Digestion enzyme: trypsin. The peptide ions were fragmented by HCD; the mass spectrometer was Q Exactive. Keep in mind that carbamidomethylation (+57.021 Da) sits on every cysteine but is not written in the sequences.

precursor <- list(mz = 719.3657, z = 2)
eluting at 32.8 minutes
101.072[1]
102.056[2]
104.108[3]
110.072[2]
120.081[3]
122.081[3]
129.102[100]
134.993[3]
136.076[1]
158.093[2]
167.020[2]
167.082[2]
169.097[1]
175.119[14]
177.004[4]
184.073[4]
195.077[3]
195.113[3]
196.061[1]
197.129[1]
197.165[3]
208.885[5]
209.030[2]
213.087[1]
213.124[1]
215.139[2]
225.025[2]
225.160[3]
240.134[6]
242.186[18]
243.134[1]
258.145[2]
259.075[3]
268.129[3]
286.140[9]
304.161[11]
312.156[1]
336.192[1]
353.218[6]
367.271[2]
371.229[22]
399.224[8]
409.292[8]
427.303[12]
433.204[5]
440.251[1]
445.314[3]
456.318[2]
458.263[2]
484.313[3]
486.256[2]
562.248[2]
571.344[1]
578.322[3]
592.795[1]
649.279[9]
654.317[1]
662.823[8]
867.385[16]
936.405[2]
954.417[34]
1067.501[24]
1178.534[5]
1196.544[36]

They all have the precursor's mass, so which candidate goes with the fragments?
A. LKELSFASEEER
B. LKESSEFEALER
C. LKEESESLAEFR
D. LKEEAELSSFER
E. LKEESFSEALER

Best fit: A

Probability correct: 99%
Ion assignments: {"imm(E)": 102.056, "imm(F)": 120.081, "y(1)-17": 158.093, "y(1)": 175.119, "internal EL-28": 215.139, "b(2)-17": 225.160, "internal KE-18": 240.134, "b(2)": 242.186, "internal EL": 243.134, "internal KE": 258.145, "y(2)": 304.161, "b(3)-18": 353.218, "b(3)": 371.229, "y(3)": 433.204, "a(4)": 456.318, "internal KELS": 458.263, "b(4)": 484.313, "y(4)": 562.248, "b(5)": 571.344, "y(5)": 649.279, "y(11)^2": 662.823, "y(7)": 867.385, "y(8)-18": 936.405, "y(8)": 954.417, "y(9)": 1067.501, "y(10)-18": 1178.534, "y(10)": 1196.544}